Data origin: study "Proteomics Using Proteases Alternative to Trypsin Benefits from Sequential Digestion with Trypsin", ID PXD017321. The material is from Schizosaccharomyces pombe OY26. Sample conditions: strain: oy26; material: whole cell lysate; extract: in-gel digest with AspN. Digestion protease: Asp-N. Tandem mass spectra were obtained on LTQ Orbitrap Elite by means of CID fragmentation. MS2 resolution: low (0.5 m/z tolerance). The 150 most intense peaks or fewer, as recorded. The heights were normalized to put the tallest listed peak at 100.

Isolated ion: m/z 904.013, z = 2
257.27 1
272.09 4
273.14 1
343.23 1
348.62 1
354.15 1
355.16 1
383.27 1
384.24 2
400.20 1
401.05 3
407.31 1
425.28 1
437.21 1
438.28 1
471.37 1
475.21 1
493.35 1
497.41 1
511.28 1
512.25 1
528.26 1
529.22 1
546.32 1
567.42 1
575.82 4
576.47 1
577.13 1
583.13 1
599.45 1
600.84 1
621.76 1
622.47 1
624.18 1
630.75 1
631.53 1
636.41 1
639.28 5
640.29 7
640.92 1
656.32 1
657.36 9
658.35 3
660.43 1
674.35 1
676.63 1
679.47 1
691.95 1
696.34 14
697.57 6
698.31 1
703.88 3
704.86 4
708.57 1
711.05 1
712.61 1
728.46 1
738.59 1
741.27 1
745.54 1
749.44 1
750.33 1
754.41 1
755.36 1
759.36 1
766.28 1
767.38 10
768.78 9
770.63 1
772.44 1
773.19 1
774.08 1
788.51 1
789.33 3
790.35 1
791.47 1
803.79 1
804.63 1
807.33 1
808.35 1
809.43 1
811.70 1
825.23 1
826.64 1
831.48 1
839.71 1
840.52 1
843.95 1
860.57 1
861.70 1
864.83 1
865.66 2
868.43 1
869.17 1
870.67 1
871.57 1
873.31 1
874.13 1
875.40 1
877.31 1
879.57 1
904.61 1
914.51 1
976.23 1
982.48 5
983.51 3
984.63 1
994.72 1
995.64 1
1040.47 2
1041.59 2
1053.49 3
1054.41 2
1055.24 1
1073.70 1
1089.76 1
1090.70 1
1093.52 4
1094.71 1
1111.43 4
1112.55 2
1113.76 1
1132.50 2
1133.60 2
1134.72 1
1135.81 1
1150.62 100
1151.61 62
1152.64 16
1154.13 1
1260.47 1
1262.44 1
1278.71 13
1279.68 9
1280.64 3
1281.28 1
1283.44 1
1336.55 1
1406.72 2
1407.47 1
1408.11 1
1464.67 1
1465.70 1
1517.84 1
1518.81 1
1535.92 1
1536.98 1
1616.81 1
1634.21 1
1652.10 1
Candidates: {"(ac)-SAAEKKPASKAPAGKAPR": 0.99}
Elemental formula: C78H135N25O24; Backbone bonds with an ion: 8 of 17; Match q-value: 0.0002; Neutral mass: 1806.011 Da; Order not fixed by the main ion series: S1-E4, S9-K10, P12-A13, G14-R18
Annotation: 401.05 (b4); 575.82 (y12²⁺); 639.28 (b6-H2O); 640.29 (b6-NH3); 657.36 (b6); 658.35 (b6+i); 696.34 (y7); 703.88 (y14²⁺); 767.38 (y8); 768.78 (y15²⁺ or b16²⁺); 982.48 (y10); 983.51 (y10+i); 1053.49 (y11); 1054.41 (y11+i); 1093.52 (b11-H2O); 1094.71 (b11-H2O+i); 1111.43 (b11); 1112.55 (b11+i); 1133.60 (y12-NH3); 1134.72 (y12-NH3+i); 1150.62 (y12); 1151.61 (y12+i); 1278.71 (y13); 1279.68 (b13); 1280.64 (b13+i)